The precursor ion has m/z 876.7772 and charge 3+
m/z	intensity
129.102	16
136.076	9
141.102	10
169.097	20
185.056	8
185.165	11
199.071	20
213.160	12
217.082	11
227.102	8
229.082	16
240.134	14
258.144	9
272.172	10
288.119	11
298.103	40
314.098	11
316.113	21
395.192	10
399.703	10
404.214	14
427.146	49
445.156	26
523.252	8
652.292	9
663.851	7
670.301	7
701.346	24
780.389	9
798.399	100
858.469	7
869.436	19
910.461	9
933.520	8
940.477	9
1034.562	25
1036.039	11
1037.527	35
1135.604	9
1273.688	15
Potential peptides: {"(ac)-ADSELPVRPKPEETPAAPPAEGAEK": "99%"}
Mods: acetylation on the N-terminus | Chemical formula: C114H182N30O41 | Calculated mass: 2627.3079 Da | Explained intensity: 79% | Cleavages seen: 12 of 24 | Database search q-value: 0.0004 | From protein: Aspartate--tRNA ligase, cytoplasmic (AFUA_2G02590, Q4WI99) | Residues: 2-26 | Observed mass: 2627.310 Da
Peak identities: 404.21 y4; 701.35 y7; 798.40 y8; 399.70 y8^2; 869.44 y9; 940.48 y10; 1037.53 y11; 1036.04 y20^2; 229.08 b2; 316.11 b3; 445.16 b4; 910.46 b8; 1135.60 b10; 129.10 y1-H2O; 258.14 y2-H2O; 780.39 y8-H2O; 298.10 b3-H2O; 427.15 b4-H2O; 288.12 a3; 141.10 internal PA-CO; 169.10 internal PA; 199.07 internal SE-H2O; 217.08 internal SE; 227.10 internal PE; 240.13 internal PAA; 395.19 internal PPAE; 523.25 internal PPAEGA

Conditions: Sample conditions: material: conidial surface peptides (trypsin shaving); medium: potato dextrose agar. Proteins were digested with trypsin. The experiment used Q Exactive HF as its mass spectrometer.